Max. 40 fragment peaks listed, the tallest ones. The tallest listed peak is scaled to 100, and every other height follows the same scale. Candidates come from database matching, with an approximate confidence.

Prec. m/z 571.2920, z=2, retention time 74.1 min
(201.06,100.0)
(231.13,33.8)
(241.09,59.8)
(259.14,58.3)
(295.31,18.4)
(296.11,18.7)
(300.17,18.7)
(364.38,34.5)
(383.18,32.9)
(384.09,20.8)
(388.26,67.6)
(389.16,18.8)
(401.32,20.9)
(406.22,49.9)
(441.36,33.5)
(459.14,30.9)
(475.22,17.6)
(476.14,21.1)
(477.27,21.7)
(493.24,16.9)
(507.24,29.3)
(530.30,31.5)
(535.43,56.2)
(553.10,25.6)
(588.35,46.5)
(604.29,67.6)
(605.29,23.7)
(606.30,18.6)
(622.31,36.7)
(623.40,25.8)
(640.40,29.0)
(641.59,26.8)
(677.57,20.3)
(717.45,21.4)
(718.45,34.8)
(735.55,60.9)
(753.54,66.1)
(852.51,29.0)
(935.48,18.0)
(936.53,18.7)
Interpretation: EEFFSLVTVA
Conf.: 99%
Modifications: none
Elemental formula: C54H80N10O17
Theoretical neutral mass: 1140.5703 Da
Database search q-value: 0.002
Peptide ends: one end was not made by the enzyme
Residues whose order the peaks leave open: F4-S5, T8-A10
Identified fragments:
(201.06,100.0) (?)
(231.13,33.8) (a2)
(241.09,59.8) (b2-H2O)
(259.14,58.3) (b2)
(295.31,18.4) (?)
(296.11,18.7) (?)
(300.17,18.7) (?)
(364.38,34.5) (?)
(383.18,32.9) (?)
(384.09,20.8) (?)
(388.26,67.6) (b3-H2O)
(389.16,18.8) (b3-H2O iso1)
(401.32,20.9) (?)
(406.22,49.9) (b3)
(441.36,33.5) (?)
(459.14,30.9) (?)
(475.22,17.6) (?)
(476.14,21.1) (?)
(477.27,21.7) (?)
(493.24,16.9) (?)
(507.24,29.3) (?)
(530.30,31.5) (?)
(535.43,56.2) (?)
(553.10,25.6) (?)
(588.35,46.5) (?)
(604.29,67.6) (?)
(605.29,23.7) (?)
(606.30,18.6) (?)
(622.31,36.7) (b5-H2O)
(623.40,25.8) (?)
(640.40,29.0) (b5)
(641.59,26.8) (?)
(677.57,20.3) (?)
(717.45,21.4) (?)
(718.45,34.8) (?)
(735.55,60.9) (?)
(753.54,66.1) (b6)
(852.51,29.0) (b7)
(935.48,18.0) (b8-H2O)
(936.53,18.7) (?)

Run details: Sampled organism(s): Arabidopsis thaliana. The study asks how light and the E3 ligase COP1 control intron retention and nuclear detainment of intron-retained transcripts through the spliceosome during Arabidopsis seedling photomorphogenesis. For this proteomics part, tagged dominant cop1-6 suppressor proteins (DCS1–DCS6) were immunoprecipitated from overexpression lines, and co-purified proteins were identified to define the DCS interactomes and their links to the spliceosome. The sample was digested using trypsin. Instrument used: Orbitrap Fusion. Fragmentation used: HCD. Fragments were measured at unit resolution, so match them within 0.5 m/z.